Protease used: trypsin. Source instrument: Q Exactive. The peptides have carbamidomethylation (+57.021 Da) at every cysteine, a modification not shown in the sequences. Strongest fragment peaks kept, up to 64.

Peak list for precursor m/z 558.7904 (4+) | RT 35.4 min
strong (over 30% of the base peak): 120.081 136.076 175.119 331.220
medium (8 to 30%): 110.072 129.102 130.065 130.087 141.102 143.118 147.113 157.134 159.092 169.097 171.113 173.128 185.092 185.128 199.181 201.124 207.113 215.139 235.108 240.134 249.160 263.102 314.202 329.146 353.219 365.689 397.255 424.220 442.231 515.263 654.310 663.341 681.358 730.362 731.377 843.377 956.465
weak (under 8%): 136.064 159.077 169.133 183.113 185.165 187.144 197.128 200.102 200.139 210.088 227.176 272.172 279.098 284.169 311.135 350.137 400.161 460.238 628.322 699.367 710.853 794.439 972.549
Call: IGSTTPAALLYDALDHFDRR
Estimated probability: 0.99
Calculated mass: 2231.1335 Da
Explained intensity: 62%
Backbone bonds with an ion: 10 of 19
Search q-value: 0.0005
Measured neutral mass: 2231.132 Da
Marked peaks:
- y1+, 175.119
- y2+, 331.220
- y5++, 365.689
- y8++, 515.263
- y10++, 654.310
- y11++, 710.853
- b2+, 171.113
- b5+, 460.238
- b7+, 628.322
- b8+, 699.367
- b3-H2O+, 240.134
- b5-H2O+, 442.231
- b8-H2O+, 681.358
- b9-H2O+, 794.439
- a2+, 143.118
- int PA-CO, 141.102
- int AL-CO, 157.134
- int PA, 169.097
- int AL, 185.128
- int LL-CO, 199.181
- int LL, 227.176
- int FD-CO, 235.108
- int FD, 263.102
- int YD, 279.098
- int YDA, 350.137
- int PAAL, 353.219
- int DHF, 400.161
- H immonium, 110.072
- F immonium, 120.081
- Y immonium, 136.076